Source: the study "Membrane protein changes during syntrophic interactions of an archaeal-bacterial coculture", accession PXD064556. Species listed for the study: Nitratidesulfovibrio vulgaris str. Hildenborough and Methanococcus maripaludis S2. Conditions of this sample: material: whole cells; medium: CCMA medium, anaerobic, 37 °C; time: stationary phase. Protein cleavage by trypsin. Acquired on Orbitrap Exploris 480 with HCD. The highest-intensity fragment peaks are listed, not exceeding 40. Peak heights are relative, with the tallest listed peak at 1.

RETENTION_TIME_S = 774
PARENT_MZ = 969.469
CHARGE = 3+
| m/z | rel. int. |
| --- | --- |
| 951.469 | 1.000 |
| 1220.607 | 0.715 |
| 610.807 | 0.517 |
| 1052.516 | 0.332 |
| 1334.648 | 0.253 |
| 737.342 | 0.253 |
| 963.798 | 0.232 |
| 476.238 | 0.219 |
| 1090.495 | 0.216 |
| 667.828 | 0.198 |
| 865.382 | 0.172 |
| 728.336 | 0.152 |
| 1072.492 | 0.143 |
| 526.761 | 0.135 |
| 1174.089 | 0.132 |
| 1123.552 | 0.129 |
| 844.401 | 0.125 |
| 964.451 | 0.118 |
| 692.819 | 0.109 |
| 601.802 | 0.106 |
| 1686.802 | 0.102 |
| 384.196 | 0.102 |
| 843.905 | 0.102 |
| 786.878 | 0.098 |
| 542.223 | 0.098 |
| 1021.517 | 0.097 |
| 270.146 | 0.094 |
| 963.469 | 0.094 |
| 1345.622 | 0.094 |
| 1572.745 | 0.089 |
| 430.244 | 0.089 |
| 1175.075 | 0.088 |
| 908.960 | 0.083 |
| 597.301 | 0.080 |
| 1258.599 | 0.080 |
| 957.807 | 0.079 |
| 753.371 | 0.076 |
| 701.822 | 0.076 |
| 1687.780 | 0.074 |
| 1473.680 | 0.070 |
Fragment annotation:
430.244,y4+
753.371,y7+
951.469,y9+
476.238,y9++
1052.516,y10+
526.761,y10++
1123.552,y11+
1220.607,y12+
610.807,y12++
1334.648,y13+
667.828,y13++
908.960,y19++
1021.517,y21++
1174.089,y24++
865.382,b10+
1090.495,b12+
1258.599,b14+
1345.622,b15+
701.822,b16++
1473.680,b17+
737.342,b17++
1572.745,b18+
786.878,b18++
1686.802,b19+
843.905,b19++
601.802,y12-H2O++
542.223,b7-H2O+
1072.492,b12-H2O+
692.819,b16-H2O++
728.336,b17-H2O++
963.469,prec-H2O+++
963.798,prec-NH3+++
270.146,internal-PAT
844.401,b19++ M+1
Call: EGGASGTPHAPQPASGAVNPATPTGHEGTPR
Conf.: 90%
Chemical formula: C121H188N40O44 | Monoisotopic mass: 2905.3703 Da | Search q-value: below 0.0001 | Source protein: Smr family protein (DVU_2331, Q729L9) | Location: 83-113 | Taxon: Nitratidesulfovibrio vulgaris | Precursor neutral mass: 2905.385 Da | Stretches of unproven order: E1-T7, P8-A10, P11-Q12, P13-A14, P23-T24, G25-E27, G28-R31